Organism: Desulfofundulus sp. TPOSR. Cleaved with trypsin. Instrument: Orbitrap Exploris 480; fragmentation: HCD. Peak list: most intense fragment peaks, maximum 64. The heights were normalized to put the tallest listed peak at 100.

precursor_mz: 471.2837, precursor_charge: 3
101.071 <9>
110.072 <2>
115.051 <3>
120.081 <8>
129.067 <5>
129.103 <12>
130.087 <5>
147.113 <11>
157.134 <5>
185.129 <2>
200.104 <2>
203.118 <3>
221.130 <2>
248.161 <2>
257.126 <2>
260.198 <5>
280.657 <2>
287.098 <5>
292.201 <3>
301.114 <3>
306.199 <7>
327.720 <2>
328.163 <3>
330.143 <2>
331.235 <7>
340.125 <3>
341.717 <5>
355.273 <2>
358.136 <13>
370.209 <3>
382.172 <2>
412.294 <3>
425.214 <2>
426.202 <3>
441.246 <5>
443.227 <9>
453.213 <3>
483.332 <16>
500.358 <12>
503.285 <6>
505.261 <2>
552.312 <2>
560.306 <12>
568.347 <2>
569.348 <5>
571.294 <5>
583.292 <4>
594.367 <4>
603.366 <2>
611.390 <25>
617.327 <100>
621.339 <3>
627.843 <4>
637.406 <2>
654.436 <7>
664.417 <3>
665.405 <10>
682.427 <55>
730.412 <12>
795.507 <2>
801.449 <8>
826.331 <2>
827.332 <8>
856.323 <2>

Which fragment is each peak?
147.11: y1, 260.20: y2, 331.24: y3, 503.29: y5, 560.31: y6, 280.66: y6 2+, 617.33: y7, 730.41: y8, 801.45: y9, 355.27: b3, 412.29: b4, 483.33: b5, 611.39: b6, 306.20: b6 2+, 682.43: b7, 341.72: b7 2+, 795.51: b8, 129.10: y1-H2O, 130.09: y1-NH3, 594.37: b6-NH3, 664.42: b7-H2O, 665.41: b7-NH3, 654.44: a7, 115.05: internal GG, 129.07: internal GA, 157.13: internal AI-CO, 185.13: internal AI, 200.10: internal AQ, 257.13: internal GAQ, 287.10: internal GGGD, 301.11: internal GGDA, 328.16: internal GAQA, 370.21: internal LGAQ, 101.07: immonium Q

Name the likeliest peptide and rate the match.
KLLGAQAIGGGDAIK (prob. 99%)